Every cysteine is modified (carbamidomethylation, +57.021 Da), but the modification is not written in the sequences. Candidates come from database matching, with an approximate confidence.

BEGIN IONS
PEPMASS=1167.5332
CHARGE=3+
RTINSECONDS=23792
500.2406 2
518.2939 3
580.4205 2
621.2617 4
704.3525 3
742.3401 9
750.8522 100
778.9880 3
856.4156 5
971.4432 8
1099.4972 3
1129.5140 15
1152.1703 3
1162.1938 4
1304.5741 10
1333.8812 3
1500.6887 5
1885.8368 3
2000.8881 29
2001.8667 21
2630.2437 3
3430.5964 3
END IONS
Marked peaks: 518.2939 [y5]; 704.3525 [y7 +GE]; 1500.6887 [y14]; 750.8522 [y14++]; 500.2406 [b4]; 856.4156 [b7 +QLD]; 971.4432 [b8 +D]; 1304.5741 [b11 +FAD]; 1885.8368 [b16]; 2000.8881 [b17 +D]; 742.3401 [y14-NH3++]
Sequence: DIRDQLDDFADFYASLDPGNRNEEGESGNLK (0.90)
Modified residues: none | Theoretical neutral mass: 3499.5764 Da | Precursor mass error: +0.4 ppm | Bonds covered: 8 of 30 | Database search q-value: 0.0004 | Protein match: Transcriptional activator protein Pur-alpha (TRIADDRAFT_51711, B3RKP5) | Neutral mass: 3499.578 Da | Order not fixed by the main ion series: D1-D4, Q5-D7, F9-D11, F12-L16, P18-E24, G25-E26, S27-K31

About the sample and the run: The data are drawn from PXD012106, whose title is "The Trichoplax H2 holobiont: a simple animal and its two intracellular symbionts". organism=Trichoplax sp. H2. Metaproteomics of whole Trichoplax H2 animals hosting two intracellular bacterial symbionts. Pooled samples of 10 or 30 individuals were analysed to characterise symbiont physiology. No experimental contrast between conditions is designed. Experimental condition: material: whole animals. Proteolysis: trypsin. Spectra from Q Exactive, fragmentation method HCD.